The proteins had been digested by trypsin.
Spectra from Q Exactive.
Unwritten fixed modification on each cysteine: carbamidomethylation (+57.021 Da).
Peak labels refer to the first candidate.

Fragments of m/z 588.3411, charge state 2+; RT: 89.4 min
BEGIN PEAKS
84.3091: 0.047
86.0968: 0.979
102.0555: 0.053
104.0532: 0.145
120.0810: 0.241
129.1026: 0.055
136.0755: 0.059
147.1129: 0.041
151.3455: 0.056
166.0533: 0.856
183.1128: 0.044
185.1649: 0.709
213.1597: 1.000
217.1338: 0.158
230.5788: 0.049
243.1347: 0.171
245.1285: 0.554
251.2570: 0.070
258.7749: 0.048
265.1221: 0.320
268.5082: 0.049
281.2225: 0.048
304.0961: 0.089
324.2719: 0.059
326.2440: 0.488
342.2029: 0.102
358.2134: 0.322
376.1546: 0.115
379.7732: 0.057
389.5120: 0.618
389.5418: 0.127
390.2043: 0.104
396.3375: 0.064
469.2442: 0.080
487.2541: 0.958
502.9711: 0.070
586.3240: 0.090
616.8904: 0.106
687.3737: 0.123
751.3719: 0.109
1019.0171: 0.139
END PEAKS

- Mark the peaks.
  imm L/I	86.0968
imm E	102.0555
imm M	104.0532
imm F	120.0810
y1+	166.0533
a2+	185.1649
b2+	213.1597
int PF-CO	217.1338
int LE	243.1347
int PF	245.1285
y2+	265.1221
b3+	326.2440
int LEV	342.2029
int PFL	358.2134
y3-H2O+	376.1546
int FLE	390.2043
int PFLE	487.2541
int PFLEV	586.3240
y6-CH4SO+	687.3737
y6+	751.3719

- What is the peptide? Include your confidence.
  LVLVPFLEVM[Oxidation] (fairly high, 85%); LVIVPFLEVM[Oxidation] (very low, 10%)
Mass alone cannot separate the I and L versions.

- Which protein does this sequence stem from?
  Arginine--tRNA ligase (argS, A0AAE6IVN8, Treponema phagedenis), residues 581 to 590; number of other genes with the same peptide: 1.